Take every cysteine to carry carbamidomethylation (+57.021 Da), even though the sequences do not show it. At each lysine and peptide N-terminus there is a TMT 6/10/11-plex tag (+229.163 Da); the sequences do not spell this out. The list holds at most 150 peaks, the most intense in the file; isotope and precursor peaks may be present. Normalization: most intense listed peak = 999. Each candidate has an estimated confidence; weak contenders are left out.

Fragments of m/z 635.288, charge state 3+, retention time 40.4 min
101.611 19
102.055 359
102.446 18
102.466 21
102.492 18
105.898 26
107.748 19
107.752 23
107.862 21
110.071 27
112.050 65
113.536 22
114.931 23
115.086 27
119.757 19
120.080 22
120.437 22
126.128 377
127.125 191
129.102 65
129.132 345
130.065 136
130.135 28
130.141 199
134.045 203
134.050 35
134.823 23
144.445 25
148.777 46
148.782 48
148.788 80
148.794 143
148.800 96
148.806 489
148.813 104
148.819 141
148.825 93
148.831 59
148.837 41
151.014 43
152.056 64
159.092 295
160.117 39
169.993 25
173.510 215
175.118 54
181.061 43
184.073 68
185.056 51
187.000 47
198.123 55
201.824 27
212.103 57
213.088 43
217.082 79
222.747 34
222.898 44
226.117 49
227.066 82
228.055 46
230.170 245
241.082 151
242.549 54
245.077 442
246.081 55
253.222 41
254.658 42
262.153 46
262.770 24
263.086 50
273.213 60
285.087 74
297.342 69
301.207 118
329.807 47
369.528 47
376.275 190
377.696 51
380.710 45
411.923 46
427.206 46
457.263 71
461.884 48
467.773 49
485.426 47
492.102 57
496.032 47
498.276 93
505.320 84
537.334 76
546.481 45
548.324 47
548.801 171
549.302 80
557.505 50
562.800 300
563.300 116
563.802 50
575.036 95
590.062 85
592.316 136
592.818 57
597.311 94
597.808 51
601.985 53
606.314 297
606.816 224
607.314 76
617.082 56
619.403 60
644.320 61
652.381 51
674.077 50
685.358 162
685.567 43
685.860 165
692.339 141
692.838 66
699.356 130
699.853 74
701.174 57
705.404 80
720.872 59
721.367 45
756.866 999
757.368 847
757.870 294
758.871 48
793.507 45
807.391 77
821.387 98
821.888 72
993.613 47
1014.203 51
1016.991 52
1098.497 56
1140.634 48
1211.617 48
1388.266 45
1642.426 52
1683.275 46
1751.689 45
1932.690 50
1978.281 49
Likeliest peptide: APRPQSEESWDEED (99%)
Mods: only the fixed ones
Theoretical neutral mass: 1902.8435 Da
Backbone bonds with an ion: 8 of 13
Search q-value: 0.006
Source protein: Secretogranin-1 (CHGB, P05060)
Precursor neutral mass: 1902.842 Da
Peptide ends: one end was not made by the enzyme
Residues the ladder does not order: P2-E7
Peak identities: 134.045 (y1), 263.086 (y2), 301.207 (b1), 498.276 (b7++), 562.800 (b8++), 1211.617 (b9), 606.314 (b9++), 699.356 (b10++), 756.866 (b11++), 821.387 (b12++), 245.077 (y2-H2O), 537.334 (b3-NH3), 597.311 (b9-H2O++), 273.213 (a1), 102.055 (E immonium), 159.092 (W immonium), 230.170 (whole tag), 126.128 (reporter ion), 127.125 (reporter ion), 129.132 (reporter ion), 130.135 (reporter ion), 130.141 (reporter ion), 246.081 (y2-H2O M+1), 563.300 (b8++ M+1), 563.802 (b8++ M+2), 597.808 (b9-H2O++ M+1), 606.816 (b9++ M+1), 607.314 (b9++ M+2), 699.853 (b10++ M+1), 757.368 (b11++ M+1), 757.870 (b11++ M+2), 821.888 (b12++ M+1)

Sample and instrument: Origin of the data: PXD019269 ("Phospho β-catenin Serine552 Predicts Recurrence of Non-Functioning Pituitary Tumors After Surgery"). Sample organism: Homo sapiens. Sample conditions: material: pituitary tumour tissue; clinical group: non-functioning pituitary tumour; extract: TiO2 phosphopeptide enrichment; tmt channels: non-invasive/non-recurrent (126), invasive (127, 129), recurrent (130); fraction: bRPLC fraction 3. The peptides come from proteins digested with trypsin. Note that the data were acquired on LTQ Orbitrap with HCD fragmentation.